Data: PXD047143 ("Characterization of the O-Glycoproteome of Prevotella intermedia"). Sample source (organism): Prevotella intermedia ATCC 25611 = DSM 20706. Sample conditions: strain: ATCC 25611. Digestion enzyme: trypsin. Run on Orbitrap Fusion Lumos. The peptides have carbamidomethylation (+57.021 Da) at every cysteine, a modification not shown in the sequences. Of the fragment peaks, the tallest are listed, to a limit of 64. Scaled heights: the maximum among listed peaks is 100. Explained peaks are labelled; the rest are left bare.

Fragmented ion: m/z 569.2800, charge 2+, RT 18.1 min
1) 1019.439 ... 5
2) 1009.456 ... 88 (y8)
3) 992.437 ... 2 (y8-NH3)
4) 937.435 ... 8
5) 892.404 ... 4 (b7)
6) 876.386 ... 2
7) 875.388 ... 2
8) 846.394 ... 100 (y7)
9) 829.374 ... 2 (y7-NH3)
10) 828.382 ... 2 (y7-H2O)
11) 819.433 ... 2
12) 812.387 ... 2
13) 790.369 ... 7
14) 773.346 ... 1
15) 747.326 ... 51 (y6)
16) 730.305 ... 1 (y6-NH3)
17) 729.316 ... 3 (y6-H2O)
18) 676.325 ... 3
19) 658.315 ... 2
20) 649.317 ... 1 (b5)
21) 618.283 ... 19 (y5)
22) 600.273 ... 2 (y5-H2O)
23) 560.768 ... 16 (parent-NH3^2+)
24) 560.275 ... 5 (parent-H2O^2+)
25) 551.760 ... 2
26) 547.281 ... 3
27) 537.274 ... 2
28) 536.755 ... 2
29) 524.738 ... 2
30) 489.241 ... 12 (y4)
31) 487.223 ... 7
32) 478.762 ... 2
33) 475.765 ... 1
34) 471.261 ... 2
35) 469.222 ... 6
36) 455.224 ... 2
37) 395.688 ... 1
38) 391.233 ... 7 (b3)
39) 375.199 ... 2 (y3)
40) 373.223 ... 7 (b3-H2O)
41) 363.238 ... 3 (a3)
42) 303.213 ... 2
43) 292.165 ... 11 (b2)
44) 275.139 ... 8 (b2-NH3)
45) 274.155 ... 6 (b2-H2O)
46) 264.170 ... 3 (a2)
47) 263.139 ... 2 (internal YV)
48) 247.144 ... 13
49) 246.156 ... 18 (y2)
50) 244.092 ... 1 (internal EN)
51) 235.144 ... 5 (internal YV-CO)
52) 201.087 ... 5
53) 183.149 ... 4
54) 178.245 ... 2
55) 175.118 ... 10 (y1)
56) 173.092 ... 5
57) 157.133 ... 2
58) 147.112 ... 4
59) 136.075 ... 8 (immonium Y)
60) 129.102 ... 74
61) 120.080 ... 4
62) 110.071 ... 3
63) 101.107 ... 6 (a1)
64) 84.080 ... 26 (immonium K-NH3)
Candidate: KYVEENEAR (very strong)
Modified residues: none
Precursor error: -0.7 ppm
Backbone bonds with an ion: 8 of 8
Precursor neutral mass: 1136.545 Da
Likely co-fragmented peptide: AEFNEDEKR, 2+, precursor 569.26. Ions: b2 (201.087) | y2 (303.213) | y4 (547.281) | y5 (676.325) | y6 (790.369) | y7 (937.435)